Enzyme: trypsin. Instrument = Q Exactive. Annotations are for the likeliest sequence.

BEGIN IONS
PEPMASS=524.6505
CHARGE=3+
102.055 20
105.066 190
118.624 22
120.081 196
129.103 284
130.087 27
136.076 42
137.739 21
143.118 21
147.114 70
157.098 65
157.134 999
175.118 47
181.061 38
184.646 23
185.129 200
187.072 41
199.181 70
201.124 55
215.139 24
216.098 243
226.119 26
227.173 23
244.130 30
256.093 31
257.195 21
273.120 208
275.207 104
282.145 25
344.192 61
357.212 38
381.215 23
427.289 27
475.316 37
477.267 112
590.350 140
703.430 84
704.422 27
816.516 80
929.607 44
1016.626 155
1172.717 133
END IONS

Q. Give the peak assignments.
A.
y1 +K 147.11
y2 +K 275.21
y4 +SD 477.27
y5 +L 590.35
y6 +I 703.43
y7 +L 816.52
y8 +L 929.61
y9 +S 1016.63
y11 +GV 1172.72
b2 +AI 185.13
y1-H2O 129.10
y1-NH3 130.09
y2-H2O 257.20
b14-H2O^2+ 704.42
a2 157.13
internal GV 157.10
internal LL-CO 199.18
internal IS 201.12
internal SQ 216.10
internal LL 227.17
internal DK 244.13
internal SQG 273.12
internal GVSL 357.21
internal SLLI 427.29

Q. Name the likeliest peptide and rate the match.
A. AISQGVSLLILSDKK (confidence 0.99)

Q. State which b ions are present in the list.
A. b2.

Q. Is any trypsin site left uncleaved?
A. Missed cleavages: 1; C-terminal to K14.

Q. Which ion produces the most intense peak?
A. The annotation at m/z 157.134 is a2, which stands for the first 2 residues (AI), charge 1+, minus CO.

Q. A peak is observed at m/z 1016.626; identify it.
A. m/z 1016.626, ion y9, the last 9 residues (SLLILSDKK), charge 1+.